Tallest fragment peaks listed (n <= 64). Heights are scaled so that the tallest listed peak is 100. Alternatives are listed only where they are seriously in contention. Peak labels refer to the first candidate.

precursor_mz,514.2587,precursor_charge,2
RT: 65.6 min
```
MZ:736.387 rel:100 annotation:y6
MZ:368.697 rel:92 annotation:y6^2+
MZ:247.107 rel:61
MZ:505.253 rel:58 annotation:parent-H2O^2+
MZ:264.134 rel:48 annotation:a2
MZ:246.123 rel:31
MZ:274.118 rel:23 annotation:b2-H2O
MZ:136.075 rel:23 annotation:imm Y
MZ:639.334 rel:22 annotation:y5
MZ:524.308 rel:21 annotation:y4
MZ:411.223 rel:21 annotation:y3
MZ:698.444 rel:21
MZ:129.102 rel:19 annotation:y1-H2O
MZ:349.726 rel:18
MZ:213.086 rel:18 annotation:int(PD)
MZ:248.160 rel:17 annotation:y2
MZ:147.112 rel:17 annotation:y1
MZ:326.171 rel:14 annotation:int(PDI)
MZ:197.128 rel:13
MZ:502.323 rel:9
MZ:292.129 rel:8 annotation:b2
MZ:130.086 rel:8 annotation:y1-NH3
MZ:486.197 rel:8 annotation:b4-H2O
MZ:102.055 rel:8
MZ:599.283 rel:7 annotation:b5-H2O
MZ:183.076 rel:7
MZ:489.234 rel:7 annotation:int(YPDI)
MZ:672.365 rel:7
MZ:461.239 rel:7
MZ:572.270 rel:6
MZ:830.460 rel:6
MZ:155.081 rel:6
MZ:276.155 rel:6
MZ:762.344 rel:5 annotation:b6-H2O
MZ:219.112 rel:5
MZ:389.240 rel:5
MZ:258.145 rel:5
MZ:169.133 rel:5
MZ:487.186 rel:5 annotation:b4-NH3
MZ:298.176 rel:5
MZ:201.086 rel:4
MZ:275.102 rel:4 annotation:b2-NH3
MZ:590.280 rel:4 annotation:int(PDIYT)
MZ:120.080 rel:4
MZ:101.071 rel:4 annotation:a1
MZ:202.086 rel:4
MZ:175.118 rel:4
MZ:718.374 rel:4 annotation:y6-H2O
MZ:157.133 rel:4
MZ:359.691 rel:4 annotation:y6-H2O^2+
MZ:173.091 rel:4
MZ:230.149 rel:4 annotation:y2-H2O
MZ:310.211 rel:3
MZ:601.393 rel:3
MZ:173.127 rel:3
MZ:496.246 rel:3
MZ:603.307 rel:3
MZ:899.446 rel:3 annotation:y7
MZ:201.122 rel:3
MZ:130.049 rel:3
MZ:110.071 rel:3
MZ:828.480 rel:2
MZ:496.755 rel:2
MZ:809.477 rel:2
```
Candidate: QYPDIYTK
Confidence: very strong, 99%
Not ruled out: none found
Modifications: none; Share of listed intensity explained: 67%; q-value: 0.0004; Protein: Glucose-1-phosphate adenylyltransferase, GlgD subunit (glgD, C0CUS3); Organism: [Clostridium] asparagiforme

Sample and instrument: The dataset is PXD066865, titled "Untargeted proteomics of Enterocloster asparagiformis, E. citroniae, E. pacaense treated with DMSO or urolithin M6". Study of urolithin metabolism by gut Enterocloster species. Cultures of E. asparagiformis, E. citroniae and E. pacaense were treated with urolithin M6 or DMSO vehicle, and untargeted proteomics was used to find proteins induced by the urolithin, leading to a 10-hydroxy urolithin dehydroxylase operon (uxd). Recorded for this sample: material: cell lysate; treatment: vehicle (DMSO); time: 4 h. Digestion protease: trypsin. Analysis was carried out on Orbitrap Fusion.